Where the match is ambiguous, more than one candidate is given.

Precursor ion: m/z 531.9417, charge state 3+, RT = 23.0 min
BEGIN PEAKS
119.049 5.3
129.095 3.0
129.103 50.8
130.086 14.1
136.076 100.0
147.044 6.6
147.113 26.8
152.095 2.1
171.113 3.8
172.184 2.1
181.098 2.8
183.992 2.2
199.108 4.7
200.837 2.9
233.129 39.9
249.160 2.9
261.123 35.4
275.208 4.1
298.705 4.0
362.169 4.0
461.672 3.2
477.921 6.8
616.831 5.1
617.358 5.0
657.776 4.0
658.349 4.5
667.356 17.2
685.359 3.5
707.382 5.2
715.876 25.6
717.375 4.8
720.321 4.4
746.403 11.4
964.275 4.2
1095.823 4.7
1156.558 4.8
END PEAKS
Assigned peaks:
147.113	y1+
275.208	y2+
617.358	y5+
746.403	y6+
616.831	y11++
667.356	y12++
715.876	y13++
261.123	b2+
362.169	b3+
720.321	b7+
129.103	y1-H2O+
130.086	y1-NH3+
658.349	y12-H2O++
233.129	a2+
171.113	int PT-CO
181.098	int PT-H2O
199.108	int PT
136.076	imm Y
Suggested sequence: YPTATGEKEENVKK (prob. 99%)
Precursor mass error: -0.8 ppm | Explained intensity: 83% | Cleavages seen: 8 of 13 | Organism: Homo sapiens | Precursor neutral mass: 1592.803 Da | Order taken from the database: A4-E7, E10-V12

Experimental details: The biological material was derived from Homo sapiens. How were the ions fragmented? By HCD.